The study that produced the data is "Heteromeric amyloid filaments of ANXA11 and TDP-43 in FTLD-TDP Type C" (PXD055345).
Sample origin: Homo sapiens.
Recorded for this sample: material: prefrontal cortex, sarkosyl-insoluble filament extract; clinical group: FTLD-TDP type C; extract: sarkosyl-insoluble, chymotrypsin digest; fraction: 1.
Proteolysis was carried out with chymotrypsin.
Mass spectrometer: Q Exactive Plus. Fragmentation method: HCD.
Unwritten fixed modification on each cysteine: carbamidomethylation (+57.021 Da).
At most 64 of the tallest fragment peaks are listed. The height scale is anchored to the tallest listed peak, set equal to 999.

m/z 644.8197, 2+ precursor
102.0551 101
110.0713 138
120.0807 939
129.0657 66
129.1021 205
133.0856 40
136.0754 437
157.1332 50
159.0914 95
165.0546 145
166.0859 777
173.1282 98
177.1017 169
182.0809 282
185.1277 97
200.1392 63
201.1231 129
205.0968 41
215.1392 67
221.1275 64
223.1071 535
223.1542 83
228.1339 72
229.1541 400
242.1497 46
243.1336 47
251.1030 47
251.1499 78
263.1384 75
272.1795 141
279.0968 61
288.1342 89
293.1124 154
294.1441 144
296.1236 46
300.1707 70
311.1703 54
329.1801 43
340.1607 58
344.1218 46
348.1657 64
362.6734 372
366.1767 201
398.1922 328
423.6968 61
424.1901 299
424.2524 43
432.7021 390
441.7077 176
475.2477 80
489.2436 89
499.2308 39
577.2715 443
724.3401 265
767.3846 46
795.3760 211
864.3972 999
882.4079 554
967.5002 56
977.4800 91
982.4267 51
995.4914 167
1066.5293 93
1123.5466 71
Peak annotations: {"166.0859": "y1", "223.1071": "y2", "294.1441": "y3", "251.1499": "b2", "366.1767": "b3", "577.2715": "b5", "724.3401": "b6", "362.6734": "b6++", "795.3760": "b7", "398.1922": "b7++", "882.4079": "b8", "441.7077": "b8++", "995.4914": "b9", "1066.5293": "b10", "1123.5466": "b11", "205.0968": "y2-H2O", "348.1657": "b3-H2O", "864.3972": "b8-H2O", "432.7021": "b8-H2O++", "977.4800": "b9-H2O", "489.2436": "b9-H2O++", "223.1542": "a2", "767.3846": "a7", "967.5002": "a9", "129.0657": "internal-AG", "157.1332": "internal-LA-CO", "173.1282": "internal-SL-CO", "185.1277": "internal-LA", "201.1231": "internal-SL", "242.1497": "internal-LAG", "329.1801": "internal-SLAG", "110.0713": "imm(H)", "120.0807": "imm(F)"}
Call: HIDPNFASLAGF
Confidence: confident
Modifications: none
Error: +0.0 ppm
Explained intensity: 69%
Bond coverage: 9 of 11
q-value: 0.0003
From protein: Peroxisomal multifunctional enzyme type 2 (HSD17B4, P51659)
Organism: Homo sapiens
Measured neutral mass: 1287.625 Da